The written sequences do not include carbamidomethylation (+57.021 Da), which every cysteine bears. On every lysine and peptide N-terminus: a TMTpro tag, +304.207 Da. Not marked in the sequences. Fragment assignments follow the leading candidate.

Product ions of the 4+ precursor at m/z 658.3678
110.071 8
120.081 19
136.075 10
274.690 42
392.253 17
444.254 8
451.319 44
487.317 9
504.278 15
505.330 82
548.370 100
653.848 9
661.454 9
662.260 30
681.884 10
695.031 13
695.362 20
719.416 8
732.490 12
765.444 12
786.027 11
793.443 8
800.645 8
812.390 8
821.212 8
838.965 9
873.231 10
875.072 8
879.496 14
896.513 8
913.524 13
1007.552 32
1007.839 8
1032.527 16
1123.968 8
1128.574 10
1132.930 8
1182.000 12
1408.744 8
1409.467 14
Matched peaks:
mz,ion
451.319,y1+
548.370,y2+
274.690,y2++
661.454,y3+
732.490,y4+
392.253,b1+
505.330,b2+
765.444,b4+
879.496,b5+
1007.552,b6+
487.317,b2-H2O+
136.075,immonium Y
Likeliest peptide: SLPYNQPGTCYTLVALPK 0.99
Mods: only the fixed ones
Elemental formula: C108[13C]14H194N24[15N]4O33S
Theoretical neutral mass: 2629.4435 Da
Explained intensity: 55%
Source protein: Coatomer subunit gamma-1 (COPG1, Q9Y678)
Position in protein: 697-714
Precursor neutral mass: 2629.442 Da
Order not shown by the fragments: P3-Y4, P7-V14

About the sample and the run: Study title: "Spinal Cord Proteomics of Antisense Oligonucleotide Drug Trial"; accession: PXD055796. organism=Homo sapiens. Recorded for this sample: run type: fraction series; material: spinal cord tissue; extract: high-pH reversed-phase peptide fraction; fraction: 28. Proteolytic enzyme: trypsin. How were the spectra acquired? On Orbitrap Astral, using HCD.